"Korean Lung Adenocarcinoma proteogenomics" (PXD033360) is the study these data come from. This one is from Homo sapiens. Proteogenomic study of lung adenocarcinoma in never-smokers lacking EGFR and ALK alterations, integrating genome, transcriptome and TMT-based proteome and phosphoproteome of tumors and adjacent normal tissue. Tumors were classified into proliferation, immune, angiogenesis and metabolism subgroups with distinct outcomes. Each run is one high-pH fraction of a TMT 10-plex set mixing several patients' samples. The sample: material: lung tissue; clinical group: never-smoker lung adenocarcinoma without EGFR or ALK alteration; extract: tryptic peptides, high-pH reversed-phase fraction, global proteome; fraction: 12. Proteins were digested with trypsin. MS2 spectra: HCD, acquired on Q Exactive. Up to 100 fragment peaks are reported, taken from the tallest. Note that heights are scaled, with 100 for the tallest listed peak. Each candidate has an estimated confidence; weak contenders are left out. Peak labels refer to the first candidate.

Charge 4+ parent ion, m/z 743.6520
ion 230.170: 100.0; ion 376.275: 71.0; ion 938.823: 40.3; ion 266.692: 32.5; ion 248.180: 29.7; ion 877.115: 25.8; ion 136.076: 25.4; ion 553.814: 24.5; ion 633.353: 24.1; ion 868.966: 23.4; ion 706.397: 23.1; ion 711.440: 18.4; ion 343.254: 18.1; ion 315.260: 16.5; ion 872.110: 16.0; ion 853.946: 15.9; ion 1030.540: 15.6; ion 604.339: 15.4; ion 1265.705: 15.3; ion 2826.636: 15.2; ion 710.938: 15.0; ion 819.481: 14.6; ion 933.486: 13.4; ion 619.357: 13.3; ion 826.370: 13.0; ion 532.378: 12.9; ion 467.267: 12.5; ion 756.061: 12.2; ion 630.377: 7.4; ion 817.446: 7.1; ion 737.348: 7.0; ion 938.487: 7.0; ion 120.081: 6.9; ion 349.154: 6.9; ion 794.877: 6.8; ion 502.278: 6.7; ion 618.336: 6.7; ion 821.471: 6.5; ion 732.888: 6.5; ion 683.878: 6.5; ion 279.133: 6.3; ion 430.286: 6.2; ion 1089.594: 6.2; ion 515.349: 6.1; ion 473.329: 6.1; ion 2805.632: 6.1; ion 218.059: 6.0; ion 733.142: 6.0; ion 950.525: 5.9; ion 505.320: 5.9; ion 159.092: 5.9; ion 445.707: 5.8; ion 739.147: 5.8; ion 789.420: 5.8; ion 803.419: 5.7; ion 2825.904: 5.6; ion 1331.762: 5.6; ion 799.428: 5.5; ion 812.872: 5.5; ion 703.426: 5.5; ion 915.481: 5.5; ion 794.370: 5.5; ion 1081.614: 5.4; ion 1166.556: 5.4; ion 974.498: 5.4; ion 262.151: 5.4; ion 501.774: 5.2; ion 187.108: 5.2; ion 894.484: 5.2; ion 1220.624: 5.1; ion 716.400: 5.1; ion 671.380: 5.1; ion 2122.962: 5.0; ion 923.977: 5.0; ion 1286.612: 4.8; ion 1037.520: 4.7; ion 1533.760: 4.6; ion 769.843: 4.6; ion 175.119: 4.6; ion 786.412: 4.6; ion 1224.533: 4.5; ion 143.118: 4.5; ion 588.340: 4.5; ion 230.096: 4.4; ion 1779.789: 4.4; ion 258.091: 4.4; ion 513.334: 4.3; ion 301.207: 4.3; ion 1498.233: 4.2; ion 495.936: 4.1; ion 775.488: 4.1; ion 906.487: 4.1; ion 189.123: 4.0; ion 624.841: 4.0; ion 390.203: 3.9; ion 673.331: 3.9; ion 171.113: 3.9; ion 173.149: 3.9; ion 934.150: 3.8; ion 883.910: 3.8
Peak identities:
376.275: y1 +K[TMT6plex]
532.378: y2 +R
266.692: y2(2+)
1081.614: y7
1265.705: y9 +PS
633.353: y9(2+)
683.878: y10(2+) +T
868.966: y13(2+) +PC[Carbamidomethyl]I
933.486: y14(2+) +E
756.061: y17(3+) +LMR
877.115: y20(3+) +SFE
343.254: b1 +[TMT6plex]-I
430.286: b2 +S
706.397: b4 +FE
819.481: b5 +L
950.525: b6 +M
553.814: b7(2+) +R
618.336: b8(2+) +E
803.419: b11(2+) +PC[Carbamidomethyl]I
853.946: b12(2+) +T
974.498: b15(2+) +PSG
515.349: y2-17
630.377: y3-17
894.484: y5-17
624.841: y9-17(2+)
1089.594: b7-17
315.260: a1
739.147: precursor-18(4+)
143.118: internal GI-28
171.113: internal GI
230.096: internal PC[Carbamidomethyl]-28
258.091: internal PC[Carbamidomethyl]
390.203: internal FEL
120.081: immonium F
136.076: immonium Y
230.170: whole tag
Leading candidate: [TMT6plex]-ISFELMREPC[Carbamidomethyl]ITPSGITYDRK[TMT6plex]
Probability correct: 99%
Other possibilities: n/a
Modifications: a TMT 6/10/11-plex tag on the N-terminus, carbamidomethylation on C10 and a TMT 6/10/11-plex tag on K21 | Theoretical neutral mass: 2970.5713 Da | Error: +2.6 ppm | Bonds covered: 13 of 20 | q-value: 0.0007 | Protein: E3 ubiquitin-protein ligase CHIP (STUB1, Q9UNE7) | Taxon: Homo sapiens | Precursor neutral mass: 2970.579 Da | Stretches of unproven order: F3-E4, P9-I11, P13-S14, I16-D19